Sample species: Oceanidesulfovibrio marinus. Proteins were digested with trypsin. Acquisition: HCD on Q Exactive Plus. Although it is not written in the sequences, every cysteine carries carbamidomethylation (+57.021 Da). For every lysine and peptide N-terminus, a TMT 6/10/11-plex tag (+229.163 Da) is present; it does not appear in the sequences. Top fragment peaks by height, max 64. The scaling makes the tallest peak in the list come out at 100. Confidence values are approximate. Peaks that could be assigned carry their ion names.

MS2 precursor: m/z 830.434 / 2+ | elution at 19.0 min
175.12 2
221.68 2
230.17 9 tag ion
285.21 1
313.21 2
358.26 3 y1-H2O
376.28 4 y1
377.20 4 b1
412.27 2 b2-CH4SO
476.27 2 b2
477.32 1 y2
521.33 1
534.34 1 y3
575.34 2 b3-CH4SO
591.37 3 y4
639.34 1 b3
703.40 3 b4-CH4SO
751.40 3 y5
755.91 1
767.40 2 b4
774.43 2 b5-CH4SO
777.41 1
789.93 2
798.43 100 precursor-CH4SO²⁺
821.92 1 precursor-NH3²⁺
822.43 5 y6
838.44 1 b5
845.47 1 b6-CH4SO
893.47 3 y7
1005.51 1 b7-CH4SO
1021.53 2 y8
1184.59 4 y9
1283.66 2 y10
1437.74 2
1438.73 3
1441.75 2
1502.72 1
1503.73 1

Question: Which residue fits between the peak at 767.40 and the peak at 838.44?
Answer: Measured gap 71.04 versus residue mass 71.04: a match to alanine (A).

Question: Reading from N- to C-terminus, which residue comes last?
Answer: Lysine, written K.

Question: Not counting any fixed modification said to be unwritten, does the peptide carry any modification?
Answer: Yes, the peptide has oxidation on M1.

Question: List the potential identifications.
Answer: M(ox)VYQAACGGTK (confident)